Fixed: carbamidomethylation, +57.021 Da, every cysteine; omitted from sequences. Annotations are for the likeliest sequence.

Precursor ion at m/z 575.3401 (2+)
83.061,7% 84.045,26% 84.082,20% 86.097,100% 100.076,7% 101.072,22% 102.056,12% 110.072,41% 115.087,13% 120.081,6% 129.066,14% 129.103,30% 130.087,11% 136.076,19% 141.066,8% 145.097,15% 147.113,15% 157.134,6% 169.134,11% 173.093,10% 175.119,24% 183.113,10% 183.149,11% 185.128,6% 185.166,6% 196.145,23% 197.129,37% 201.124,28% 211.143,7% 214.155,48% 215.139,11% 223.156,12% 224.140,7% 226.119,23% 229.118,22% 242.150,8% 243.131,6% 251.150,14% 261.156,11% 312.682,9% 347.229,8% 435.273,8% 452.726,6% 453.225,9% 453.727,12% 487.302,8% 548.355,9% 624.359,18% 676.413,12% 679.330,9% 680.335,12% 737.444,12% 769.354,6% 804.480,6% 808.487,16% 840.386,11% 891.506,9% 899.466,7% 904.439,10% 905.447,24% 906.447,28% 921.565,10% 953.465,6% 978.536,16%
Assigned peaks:
m/z 175.119: y1 +R
m/z 487.302: y4 +QLA
m/z 624.359: y5 +H
m/z 312.682: y5^2+
m/z 737.444: y6 +L
m/z 808.487: y7 +A
m/z 921.565: y8 +I
m/z 229.118: b2 +EV
m/z 102.056: a1
m/z 201.124: a2
m/z 435.273: IALH internal
m/z 84.045: E-H2O immonium
m/z 86.097: L/I immonium
m/z 101.072: Q immonium
m/z 110.072: H immonium
Proposed peptides:
  EVIALHQLAR, very high
Modified residues: none; Explained intensity: 36%; Cleavages seen: 6 of 9; Observed mass: 1148.666 Da; Residues whose order the peaks leave open: E1-V2, Q7-A9

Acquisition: Digested with trypsin. Fragmentation: HCD.